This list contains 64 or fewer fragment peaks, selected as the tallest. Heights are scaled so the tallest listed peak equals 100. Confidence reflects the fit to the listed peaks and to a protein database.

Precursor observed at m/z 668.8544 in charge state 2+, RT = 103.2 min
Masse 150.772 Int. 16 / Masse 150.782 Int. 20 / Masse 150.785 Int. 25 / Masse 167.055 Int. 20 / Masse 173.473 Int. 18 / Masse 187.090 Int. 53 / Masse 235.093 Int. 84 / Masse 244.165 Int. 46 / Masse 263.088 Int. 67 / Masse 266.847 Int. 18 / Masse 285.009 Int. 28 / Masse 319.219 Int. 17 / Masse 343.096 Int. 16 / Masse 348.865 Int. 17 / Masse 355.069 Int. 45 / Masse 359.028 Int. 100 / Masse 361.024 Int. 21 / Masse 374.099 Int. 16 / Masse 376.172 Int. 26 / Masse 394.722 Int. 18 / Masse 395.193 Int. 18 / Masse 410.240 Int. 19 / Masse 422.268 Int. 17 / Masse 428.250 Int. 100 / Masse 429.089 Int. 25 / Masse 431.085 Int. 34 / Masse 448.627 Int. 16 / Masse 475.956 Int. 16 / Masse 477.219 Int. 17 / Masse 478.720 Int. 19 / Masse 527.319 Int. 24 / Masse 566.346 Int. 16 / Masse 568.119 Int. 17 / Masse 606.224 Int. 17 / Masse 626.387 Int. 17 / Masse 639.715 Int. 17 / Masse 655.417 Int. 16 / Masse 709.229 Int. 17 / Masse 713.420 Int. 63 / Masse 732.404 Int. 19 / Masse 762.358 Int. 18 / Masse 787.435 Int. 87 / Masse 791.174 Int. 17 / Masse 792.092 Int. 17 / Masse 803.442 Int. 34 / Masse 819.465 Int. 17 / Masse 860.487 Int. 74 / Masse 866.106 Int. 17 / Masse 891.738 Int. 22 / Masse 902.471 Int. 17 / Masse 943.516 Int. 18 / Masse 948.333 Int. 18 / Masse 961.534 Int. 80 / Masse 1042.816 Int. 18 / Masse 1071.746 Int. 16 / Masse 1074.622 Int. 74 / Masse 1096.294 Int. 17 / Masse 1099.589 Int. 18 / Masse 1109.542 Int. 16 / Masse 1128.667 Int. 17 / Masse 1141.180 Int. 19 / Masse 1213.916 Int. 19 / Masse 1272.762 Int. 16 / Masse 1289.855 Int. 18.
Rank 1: MMLTFSVVPSPK [99%]
Modified residues: none
Monoisotopic mass: 1335.6931 Da
Mass error: +0.9 ppm
Share of listed intensity explained: 38%
Bonds covered: 8 of 11
Taxon: Chlamydomonas reinhardtii
Measured neutral mass: 1335.694 Da
Explained peaks: {"y2": 244.165, "y4": 428.250, "y5": 527.319, "y6": 626.387, "y7": 713.420, "y8": 860.487, "y9": 961.534, "y10": 1074.622, "b2": 263.088, "b3": 376.172, "b4": 477.219, "y4-18": 410.240, "y9-18": 943.516, "a2": 235.093}

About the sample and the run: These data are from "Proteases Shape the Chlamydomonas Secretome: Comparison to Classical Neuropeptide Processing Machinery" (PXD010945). Organism: Chlamydomonas reinhardtii. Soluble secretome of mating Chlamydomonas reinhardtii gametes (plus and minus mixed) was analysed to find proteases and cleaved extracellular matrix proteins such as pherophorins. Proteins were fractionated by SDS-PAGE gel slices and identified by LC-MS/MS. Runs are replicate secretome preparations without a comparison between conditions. Sample conditions: material: soluble secretome of mating gametes; extract: SDS-PAGE gel slice, tryptic digest. Peptides were generated by digestion with trypsin. Measurements were performed with Orbitrap Fusion as the instrument.